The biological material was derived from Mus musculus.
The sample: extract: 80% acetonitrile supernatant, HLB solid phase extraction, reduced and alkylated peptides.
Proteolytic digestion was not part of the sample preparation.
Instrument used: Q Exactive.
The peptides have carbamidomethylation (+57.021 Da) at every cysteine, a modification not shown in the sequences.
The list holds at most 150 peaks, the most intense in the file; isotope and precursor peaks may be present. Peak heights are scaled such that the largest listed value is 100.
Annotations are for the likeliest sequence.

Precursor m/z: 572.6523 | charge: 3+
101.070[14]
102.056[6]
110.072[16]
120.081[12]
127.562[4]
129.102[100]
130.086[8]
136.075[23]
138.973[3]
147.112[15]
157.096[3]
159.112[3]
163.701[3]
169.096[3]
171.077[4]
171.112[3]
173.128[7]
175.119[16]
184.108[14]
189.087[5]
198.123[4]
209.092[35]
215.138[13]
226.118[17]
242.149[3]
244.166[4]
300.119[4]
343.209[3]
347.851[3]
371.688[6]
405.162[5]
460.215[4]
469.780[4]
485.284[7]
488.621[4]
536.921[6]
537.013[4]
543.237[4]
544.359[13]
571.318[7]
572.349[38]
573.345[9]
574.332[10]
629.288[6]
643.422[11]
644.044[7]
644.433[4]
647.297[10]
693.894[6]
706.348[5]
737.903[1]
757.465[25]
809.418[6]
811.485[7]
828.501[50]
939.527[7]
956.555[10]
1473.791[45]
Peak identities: y(1) +K (147.112), y(4) +QRL (544.359), y(5) +V (643.422), y(6) +N (757.465), y(7) +A (828.501), y(8) +Q (956.555), y(13) (1473.791), b(6) (647.297), y(1)-H2O (129.102), y(1)-NH3 (130.086), y(8)-NH3 (939.527), b(2)-NH3 (226.118), b(5)-NH3 (543.237), b(6)-H2O (629.288), b(7)-H2O^2 (371.688), STES internal (405.162), immonium Q (101.070), immonium E (102.056)
Matches:
- NKSTESLQANVQRLK - 0.99
PTMs: none | Molecular formula: C71H126N24O25 | Calculated monoisotopic mass: 1714.9326 Da | Share of listed intensity explained: 53% | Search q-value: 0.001 | Protein: Large ribosomal subunit protein eL13 (Rpl13, P47963) | Taxon: Mus musculus